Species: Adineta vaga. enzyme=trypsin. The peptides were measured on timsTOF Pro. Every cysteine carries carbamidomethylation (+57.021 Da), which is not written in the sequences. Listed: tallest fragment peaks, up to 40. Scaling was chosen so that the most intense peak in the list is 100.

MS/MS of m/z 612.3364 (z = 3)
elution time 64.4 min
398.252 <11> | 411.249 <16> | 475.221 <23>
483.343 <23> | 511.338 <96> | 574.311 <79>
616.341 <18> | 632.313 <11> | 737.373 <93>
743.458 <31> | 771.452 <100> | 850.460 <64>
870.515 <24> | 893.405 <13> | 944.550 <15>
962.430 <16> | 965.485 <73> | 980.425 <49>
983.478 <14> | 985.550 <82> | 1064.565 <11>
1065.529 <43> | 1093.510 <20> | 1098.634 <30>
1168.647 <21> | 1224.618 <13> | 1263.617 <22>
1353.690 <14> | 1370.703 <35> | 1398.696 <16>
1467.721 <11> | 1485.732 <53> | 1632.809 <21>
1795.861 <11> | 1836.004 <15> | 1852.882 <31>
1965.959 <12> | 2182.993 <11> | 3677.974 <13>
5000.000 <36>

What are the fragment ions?
411.249 -> y3, 574.311 -> y4, 737.373 -> y5, 850.460 -> y6, 965.485 -> y7, 1064.565 -> y8, 398.252 -> b3, 511.338 -> b4, 771.452 -> b6, 870.515 -> b7, 985.550 -> b8, 1098.634 -> b9, 483.343 -> a4, 743.458 -> a6, 475.221 -> int. PYVD

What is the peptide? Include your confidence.
RLQLPYVDLYYVHR - 0.99

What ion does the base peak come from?
The peak at m/z 771.452 is the ion b6, which here means the first 6 residues (RLQLPY), charge 1+.

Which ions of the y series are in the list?
y3, y4, y5, y6, y7 and y8.